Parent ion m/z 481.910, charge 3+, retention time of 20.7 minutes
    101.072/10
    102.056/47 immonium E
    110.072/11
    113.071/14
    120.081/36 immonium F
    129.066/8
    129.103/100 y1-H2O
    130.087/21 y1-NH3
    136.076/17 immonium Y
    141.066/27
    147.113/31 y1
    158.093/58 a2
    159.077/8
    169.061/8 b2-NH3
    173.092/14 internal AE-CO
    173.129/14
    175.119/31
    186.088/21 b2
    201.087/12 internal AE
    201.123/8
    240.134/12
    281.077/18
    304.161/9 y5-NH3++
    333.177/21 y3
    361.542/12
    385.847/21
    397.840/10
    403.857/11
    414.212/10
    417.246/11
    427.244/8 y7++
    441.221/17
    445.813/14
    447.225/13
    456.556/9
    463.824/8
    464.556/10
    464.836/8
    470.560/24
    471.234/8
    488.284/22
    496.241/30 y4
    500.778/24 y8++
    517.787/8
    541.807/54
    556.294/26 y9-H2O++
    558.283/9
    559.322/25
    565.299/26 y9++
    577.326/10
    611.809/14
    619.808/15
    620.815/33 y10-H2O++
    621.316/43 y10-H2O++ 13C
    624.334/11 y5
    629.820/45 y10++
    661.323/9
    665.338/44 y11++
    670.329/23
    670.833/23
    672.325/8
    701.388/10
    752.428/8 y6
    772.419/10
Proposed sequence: NAEEFTKKYGEK - 99%
PTMs: none; Elemental formula: C64H98N16O22; Calculated monoisotopic mass: 1442.7042 Da; Matched intensity: 54%; Bond coverage: 10 of 11; Precursor neutral mass: 1442.708 Da; Order taken from the database: G10-E11

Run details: Sample: Homo sapiens. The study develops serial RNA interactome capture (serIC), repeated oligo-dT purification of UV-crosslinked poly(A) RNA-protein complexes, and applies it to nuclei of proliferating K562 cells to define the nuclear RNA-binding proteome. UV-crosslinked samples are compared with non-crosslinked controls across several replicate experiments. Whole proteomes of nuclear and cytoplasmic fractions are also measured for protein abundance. Experimental condition: strain: K562; material: cytoplasmic fraction; extract: total protein; method: nanoLC-MS/MS Q Exactive Plus, data-dependent. Cleavage enzyme: trypsin. These are HCD spectra.